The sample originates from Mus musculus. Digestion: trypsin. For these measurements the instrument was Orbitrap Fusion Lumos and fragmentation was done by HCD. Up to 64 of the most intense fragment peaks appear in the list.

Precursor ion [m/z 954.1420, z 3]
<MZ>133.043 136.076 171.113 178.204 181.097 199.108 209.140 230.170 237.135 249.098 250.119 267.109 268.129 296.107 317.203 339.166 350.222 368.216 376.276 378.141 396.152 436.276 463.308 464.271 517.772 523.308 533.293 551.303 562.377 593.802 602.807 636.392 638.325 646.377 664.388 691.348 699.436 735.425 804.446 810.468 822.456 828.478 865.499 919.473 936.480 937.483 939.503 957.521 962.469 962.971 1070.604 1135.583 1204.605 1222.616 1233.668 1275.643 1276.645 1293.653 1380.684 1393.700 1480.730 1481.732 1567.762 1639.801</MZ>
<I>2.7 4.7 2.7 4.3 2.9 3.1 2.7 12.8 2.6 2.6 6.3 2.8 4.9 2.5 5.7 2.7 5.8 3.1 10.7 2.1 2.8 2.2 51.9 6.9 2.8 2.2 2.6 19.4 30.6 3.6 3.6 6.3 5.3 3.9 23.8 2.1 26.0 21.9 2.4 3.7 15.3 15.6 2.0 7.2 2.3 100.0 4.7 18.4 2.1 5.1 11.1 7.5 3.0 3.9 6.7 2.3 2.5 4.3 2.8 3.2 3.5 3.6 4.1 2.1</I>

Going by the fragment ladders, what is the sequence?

The precursor sits at m/z 954.1420 with charge 3+, so the neutral mass is 2859.404 Da.

For the y series, read from the C-terminus and start from water plus a proton (19.018):
y1 376.276: +357.258 = K(+229.16)
y2 463.308: +87.032 = S
y3 562.377: +99.069 = V
y4 699.436: +137.059 = H
y5 828.478: +129.042 = E
y6 957.521: +129.043 = E
y7 1070.604: +113.083 = L/I
y8 1233.668: +163.064 = Y
y9 1393.700: +160.032 = C(+57.02)
y10 1480.730: +87.030 = S
y11 1567.762: +87.032 = S
From the final y ion to the full peptide (MH+): 1292.65 = a gap of unknown composition

Reading from the N-terminal end, the b series starts at a proton (1.007):
b1 317.203: +316.196 = S with the terminal +229.16
b2 464.271: +147.068 = F
b3 551.303: +87.032 = S
b4 664.388: +113.085 = L/I
b5 735.425: +71.037 = A
b6 822.456: +87.031 = S
b7 937.483: +115.027 = D
b9 1135.583: +198.100 = a gap that could be P + T
b10 1222.616: +87.033 = S
b11 1293.653: +71.037 = A
b12 1380.684: +87.031 = S

Together the steps give (tmt)-SFSLASD[gap 198.100]SASSC(cam)YLEEHVSK(tmt), with each open stretch written as its mass. L stands for leucine or isoleucine, which have the same mass.

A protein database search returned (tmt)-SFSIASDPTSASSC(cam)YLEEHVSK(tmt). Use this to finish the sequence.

- PT: calculated 198.100, observed 198.100
The peptide's calculated mass is 2859.400 Da.

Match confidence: firm
Peak assignments: 376.276 (y1), 463.308 (y2), 562.377 (y3), 699.436 (y4), 350.222 (y4^2+), 828.478 (y5), 957.521 (y6), 1070.604 (y7), 1233.668 (y8), 1393.700 (y9), 1480.730 (y10), 1567.762 (y11), 962.469 (y15^2+), 317.203 (b1), 464.271 (b2), 551.303 (b3), 664.388 (b4), 735.425 (b5), 822.456 (b6), 937.483 (b7), 1135.583 (b9), 1222.616 (b10), 1293.653 (b11), 1380.684 (b12), 810.468 (y5-H2O), 939.503 (y6-H2O), 533.293 (b3-H2O), 646.377 (b4-H2O), 804.446 (b6-H2O), 919.473 (b7-H2O), 1204.605 (b10-H2O), 1275.643 (b11-H2O), 436.276 (a2), 523.308 (a3), 636.392 (a4), 171.113 (internal PT-CO), 181.097 (internal PT-H2O), 199.108 (internal PT), 209.140 (internal HV-CO), 237.135 (internal HV), 249.098 (internal EH-H2O), 267.109 (internal EH), 378.141 (internal EEH-H2O), 396.152 (internal EEH), 133.043 (imm C(cam)), 136.076 (imm Y), 230.170 (intact tag), 1276.645 (b11-H2O 13C), 1481.732 (y10 13C)